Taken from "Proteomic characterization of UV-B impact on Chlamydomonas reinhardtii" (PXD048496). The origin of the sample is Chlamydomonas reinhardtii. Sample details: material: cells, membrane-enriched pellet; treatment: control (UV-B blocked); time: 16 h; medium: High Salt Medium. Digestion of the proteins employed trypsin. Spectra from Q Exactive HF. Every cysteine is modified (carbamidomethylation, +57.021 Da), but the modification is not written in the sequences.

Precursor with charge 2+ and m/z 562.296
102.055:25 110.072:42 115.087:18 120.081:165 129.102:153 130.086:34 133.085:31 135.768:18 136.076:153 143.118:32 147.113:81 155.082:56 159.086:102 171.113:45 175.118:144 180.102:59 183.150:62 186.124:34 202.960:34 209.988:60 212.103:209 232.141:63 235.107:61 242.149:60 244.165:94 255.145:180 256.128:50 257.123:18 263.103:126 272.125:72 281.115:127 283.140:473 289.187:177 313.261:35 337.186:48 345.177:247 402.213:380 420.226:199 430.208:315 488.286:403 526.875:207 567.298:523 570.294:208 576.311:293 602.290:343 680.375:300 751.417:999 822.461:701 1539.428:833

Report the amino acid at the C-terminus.
Lysine, symbol K.

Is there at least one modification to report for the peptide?
No, none to report.

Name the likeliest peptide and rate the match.
TAEAALFCIK
Confidence: high

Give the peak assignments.
751.417,y6
822.461,y7
567.298,y4
680.375,y5
420.226,y3
120.081,immonium F
129.102,y1-H2O
147.113,y1
272.125,int. AEA
155.082,b2-H2O
130.086,y1-NH3
102.055,immonium E

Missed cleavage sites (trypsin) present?
The peptide contains none.